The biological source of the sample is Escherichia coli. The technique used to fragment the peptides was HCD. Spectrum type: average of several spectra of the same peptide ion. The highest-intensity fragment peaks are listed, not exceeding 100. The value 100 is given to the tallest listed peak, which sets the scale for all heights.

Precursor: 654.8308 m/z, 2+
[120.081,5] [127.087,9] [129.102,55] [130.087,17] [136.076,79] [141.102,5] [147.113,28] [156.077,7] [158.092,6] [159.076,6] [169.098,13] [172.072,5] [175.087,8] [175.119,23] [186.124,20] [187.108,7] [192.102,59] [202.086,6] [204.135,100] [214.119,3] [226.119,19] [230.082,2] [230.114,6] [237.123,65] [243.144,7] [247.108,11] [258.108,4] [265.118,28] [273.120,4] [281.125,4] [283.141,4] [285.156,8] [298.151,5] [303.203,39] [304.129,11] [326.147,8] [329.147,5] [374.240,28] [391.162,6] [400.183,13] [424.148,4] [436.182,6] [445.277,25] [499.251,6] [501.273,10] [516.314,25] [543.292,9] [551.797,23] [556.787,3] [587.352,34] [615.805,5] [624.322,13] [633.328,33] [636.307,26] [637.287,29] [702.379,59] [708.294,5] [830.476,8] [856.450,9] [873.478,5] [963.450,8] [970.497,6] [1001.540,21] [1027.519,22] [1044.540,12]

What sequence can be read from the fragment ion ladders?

The precursor is at m/z 654.8308, its charge is 2+, and its neutral mass is 1307.647 Da.

The y series is read from the C-terminus and starts from water plus a proton (19.018):
y1 147.113: +128.095 = K
y2 204.135: +57.022 = G
y3 303.203: +99.068 = V
y4 374.240: +71.037 = A
y5 445.277: +71.037 = A
y6 516.314: +71.037 = A
y7 587.352: +71.038 = A
y8 702.379: +115.027 = D
y9 873.478: +171.099 = K(+43.01)
y11 1044.540: +171.062 = a mass that would fit G + N
From: last y ion; to: whole peptide (MH+); difference: 264.11 = a mass that would fit T + Y

From the N-terminus, the b series, with one proton (1.007) as its origin:
b2 265.118: +264.111 = a mass that would fit T + Y
b4 436.182: +171.064 = a mass that would fit G + N

That gives [gap 264.111][gap 171.064]K[Carbamyl]DAAAAVGK; these steps do not settle the rest.

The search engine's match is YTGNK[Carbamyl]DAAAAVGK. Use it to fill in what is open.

The gap of 264.111 is YT, calculated 264.111.
The gap of 171.064 is GN, calculated 171.064.
Its calculated mass is 1307.647 Da, and the precursor gives 1307.647.

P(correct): 98%
Peak labels: 147.113: y1 +K | 204.135: y2 +G | 303.203: y3 +V | 374.240: y4 +A | 445.277: y5 +A | 516.314: y6 +A | 587.352: y7 +A | 702.379: y8 +D | 873.478: y9 +K[Carbamyl] | 1044.540: y11 +GN | 265.118: b2 +YT | 436.182: b4 +GN | 129.102: y1-H2O | 130.087: y1-NH3 | 186.124: y2-H2O | 187.108: y2-NH3 | 856.450: y9-NH3 | 970.497: y10-NH3 | 1027.519: y11-NH3 | 247.108: b2-H2O | 304.129: b3-H2O | 237.123: a2 | 159.076: internal TG | 172.072: internal GN | 214.119: internal AAA | 258.108: internal DAA | 273.120: internal TGN | 285.156: internal AAAA | 329.147: internal DAAA | 136.076: Imm-Y